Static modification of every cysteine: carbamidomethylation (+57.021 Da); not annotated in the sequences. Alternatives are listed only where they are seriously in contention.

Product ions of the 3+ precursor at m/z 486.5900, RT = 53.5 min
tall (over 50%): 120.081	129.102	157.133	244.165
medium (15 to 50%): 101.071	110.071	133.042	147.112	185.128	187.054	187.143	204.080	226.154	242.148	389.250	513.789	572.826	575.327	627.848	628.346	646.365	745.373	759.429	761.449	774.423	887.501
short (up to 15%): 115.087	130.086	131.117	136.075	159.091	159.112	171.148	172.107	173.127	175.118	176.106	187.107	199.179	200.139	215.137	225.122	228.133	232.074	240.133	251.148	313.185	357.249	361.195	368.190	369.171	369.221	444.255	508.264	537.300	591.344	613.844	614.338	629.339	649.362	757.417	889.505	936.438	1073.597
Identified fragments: 147.112 = y1 +K, 244.165 = y2 +P, 357.249 = y3 +L, 591.344 = y5 +SF, 761.449 = y7 +GL, 889.505 = y8 +Q, 513.789 = y9++ +H, 613.844 = y11++ +SL, 649.362 = y12++ +A, 232.074 = b2 +CA, 129.102 = y1-H2O, 130.086 = y1-NH3, 226.154 = y2-H2O, 936.438 = b9-H2O, 133.042 = a1, 204.080 = a2, 101.071 = immonium Q, 110.071 = immonium H, 120.081 = immonium F
Possible peptides:
- CASLHQGLSFLPK (99%)
Molecular formula: C65H104N18O18S; Precursor mass error: -1.0 ppm; Matched intensity: 42%; Cleavages seen: 9 of 12; Order taken from the database: S3-L4, G7-L8, S9-F10
Apparently also in the isolation window: ALQASVLQAWGGKK, 3+, precursor 486.28. Ions: 185.128 = b2, 313.185 = b3, 389.250 = y4, 575.327 = y5, 646.365 = y6, 774.423 = y7, 887.501 = y8, 1073.597 = y10

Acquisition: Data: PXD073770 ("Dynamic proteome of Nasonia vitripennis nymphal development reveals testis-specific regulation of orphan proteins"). The biological source of the sample is Nasonia vitripennis. For digestion, trypsin was used. Acquisition was done on Q Exactive HF.